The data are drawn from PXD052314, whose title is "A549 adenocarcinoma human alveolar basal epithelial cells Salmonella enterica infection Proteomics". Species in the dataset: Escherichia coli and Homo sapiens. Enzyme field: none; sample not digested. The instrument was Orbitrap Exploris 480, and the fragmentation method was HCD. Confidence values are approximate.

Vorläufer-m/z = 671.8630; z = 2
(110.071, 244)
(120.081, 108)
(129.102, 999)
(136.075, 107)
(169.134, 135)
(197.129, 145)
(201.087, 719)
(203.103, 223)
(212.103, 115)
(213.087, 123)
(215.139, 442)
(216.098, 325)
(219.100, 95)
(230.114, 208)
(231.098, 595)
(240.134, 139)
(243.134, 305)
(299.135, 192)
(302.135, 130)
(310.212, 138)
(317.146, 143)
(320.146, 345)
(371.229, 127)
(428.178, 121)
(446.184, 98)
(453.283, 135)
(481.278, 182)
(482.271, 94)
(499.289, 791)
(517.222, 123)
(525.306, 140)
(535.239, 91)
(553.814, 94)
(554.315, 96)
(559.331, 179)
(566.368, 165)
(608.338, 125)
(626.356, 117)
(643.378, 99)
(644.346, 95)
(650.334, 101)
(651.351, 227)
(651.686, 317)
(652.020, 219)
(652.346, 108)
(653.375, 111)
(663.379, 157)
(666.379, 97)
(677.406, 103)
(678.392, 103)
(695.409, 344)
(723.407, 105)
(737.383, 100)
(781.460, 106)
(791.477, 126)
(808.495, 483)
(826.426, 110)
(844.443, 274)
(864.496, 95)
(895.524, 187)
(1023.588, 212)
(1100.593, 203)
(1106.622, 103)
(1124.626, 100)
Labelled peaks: PV-CO internal 169.134, PV internal 197.129, y2-H2O 201.087, TE-CO internal 203.103, QT-H2O internal 212.103, TE-H2O internal 213.087, a2 215.139, SQ internal 216.098, y2 219.100, QT internal 230.114, TE internal 231.098, b2 243.134, SQT-H2O internal 299.135, y3-H2O 302.135, PVL internal 310.212, SQT internal 317.146, y3 320.146, b3 371.229, KQPV internal 453.283, b4-H2O 481.278, b4 499.289, y5-H2O 517.222, PVLSQ internal 525.306, y5 535.239, b10-H2O²⁺ 553.814, b10-H2O²⁺+i 554.315, PVLSQT internal 626.356, b6-H2O 677.406, b6 695.409, b7 808.495, y8-H2O 826.426, y8 844.443, b8 895.524, b9 1023.588, y10 1100.593, b10-H2O 1106.622, b10 1124.626
Rank 1: LEKQPVLSQTEA - 99%
Mods: none; Theoretical neutral mass: 1341.7140 Da; Precursor error: -1.9 ppm; Intensity explained: 65%; Bond coverage: 8 of 11; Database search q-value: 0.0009; Protein's organism: Homo sapiens; Observed mass: 1341.711 Da; Stretches of unproven order: L1-E2, P5-V6, E11-A12